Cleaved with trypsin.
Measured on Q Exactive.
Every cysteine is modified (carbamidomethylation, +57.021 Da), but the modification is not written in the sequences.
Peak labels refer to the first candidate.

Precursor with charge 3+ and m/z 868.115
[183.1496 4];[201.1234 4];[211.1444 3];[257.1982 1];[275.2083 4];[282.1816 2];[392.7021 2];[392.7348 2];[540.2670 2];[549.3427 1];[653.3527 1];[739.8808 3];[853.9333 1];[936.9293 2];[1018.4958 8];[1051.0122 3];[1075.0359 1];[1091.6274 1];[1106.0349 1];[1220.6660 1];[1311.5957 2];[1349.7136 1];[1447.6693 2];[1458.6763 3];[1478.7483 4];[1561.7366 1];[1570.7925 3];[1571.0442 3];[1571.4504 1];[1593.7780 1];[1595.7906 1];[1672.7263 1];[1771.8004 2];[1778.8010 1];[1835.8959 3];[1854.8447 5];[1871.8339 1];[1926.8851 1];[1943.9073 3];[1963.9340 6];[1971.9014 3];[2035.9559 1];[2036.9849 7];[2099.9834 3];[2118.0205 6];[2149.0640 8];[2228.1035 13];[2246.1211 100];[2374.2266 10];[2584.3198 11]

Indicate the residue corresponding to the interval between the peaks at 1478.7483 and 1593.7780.
Difference 115.0297, in line with aspartate (D) (residue mass 115.0269).

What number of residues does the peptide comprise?
Peptide length = 22 residues.

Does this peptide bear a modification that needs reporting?
Nope.

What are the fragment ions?
275.2083 (y2 +KK), 1091.6274 (y9), 1220.6660 (y10 +E), 1349.7136 (y11 +E), 1478.7483 (y12 +E), 739.8808 (y12^2), 1593.7780 (y13 +D), 853.9333 (y14^2 +I), 1835.8959 (y15 +E), 1018.4958 (y17^2 +AE), 2149.0640 (y18 +L), 1075.0359 (y18^2), 2246.1211 (y19 +P), 2374.2266 (y20 +K), 257.1982 (y2-H2O), 2228.1035 (y19-H2O), 549.3427 (b5-H2O), 1106.0349 (b19-H2O^2), 201.1234 (a2), 183.1496 (internal-PL-CO), 211.1444 (internal-PL), 282.1816 (internal-PLA), 540.2670 (internal-PLAEE), 653.3527 (internal-PLAEEI)

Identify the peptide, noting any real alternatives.
1) EVKPLAEEIDEEERFPSETVKK [99%]

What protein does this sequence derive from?
Cyclohex-1-ene-1-carbonyl-CoA dehydrogenase (bcd, A0A0B7GY05, Treponema phagedenis), residues 23 to 44.

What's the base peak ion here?
The identity of the m/z 2246.1211 peak is y19: the last 19 residues (PLAEEIDEEERFPSETVKK), charge 1+.

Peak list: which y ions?
y2, y9, y10, y11, y12, y13, y14, y15, y17, y18, y19 and y20.

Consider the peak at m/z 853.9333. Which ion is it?
Peak m/z 853.9333 -> y14^2: the last 14 residues (IDEEERFPSETVKK), charge 2+.